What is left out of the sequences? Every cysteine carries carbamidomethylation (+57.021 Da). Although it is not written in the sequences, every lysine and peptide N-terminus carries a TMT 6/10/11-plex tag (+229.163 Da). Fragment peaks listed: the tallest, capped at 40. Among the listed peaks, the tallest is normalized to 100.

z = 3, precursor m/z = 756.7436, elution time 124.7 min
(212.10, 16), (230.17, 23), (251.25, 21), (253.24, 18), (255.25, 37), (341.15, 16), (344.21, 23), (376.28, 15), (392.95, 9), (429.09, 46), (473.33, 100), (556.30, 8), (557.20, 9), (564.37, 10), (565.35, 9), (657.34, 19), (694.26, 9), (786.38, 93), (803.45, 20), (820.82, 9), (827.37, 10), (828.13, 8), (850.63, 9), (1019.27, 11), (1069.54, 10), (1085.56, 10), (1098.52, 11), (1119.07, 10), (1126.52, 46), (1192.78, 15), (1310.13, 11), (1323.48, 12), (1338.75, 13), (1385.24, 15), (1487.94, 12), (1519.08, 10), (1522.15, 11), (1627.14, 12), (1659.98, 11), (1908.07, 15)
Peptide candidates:
* NPDTEPGGELLLGGTDPK, 90%
Calculated mass: 2267.2051 Da; Error: +1.7 ppm; Matched intensity: 49%; Cleavages seen: 8 of 17; From protein: Cathepsin D (A0A3Q2FFT0); Taxon: Cyprinodon variegatus; Neutral mass: 2267.209 Da
Annotated peaks:
376.28 y1
473.33 y2
803.45 y6
344.21 b1
556.30 b3
657.34 b4
786.38 b5
1126.52 b9
212.10 PGG internal
341.15 EPGG internal
230.17 whole tag

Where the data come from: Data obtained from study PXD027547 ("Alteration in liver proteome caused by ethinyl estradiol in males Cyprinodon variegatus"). The origin of the sample is Cyprinodon variegatus. Experimental condition: run type: fraction series; material: liver; sex: male; TMT mix: 5 ethinyl estradiol 100 ng/L pools and 5 solvent control (DMSO) pools; time: 7 days exposure. For digestion, trypsin was used. The instrument used was LTQ Orbitrap Elite.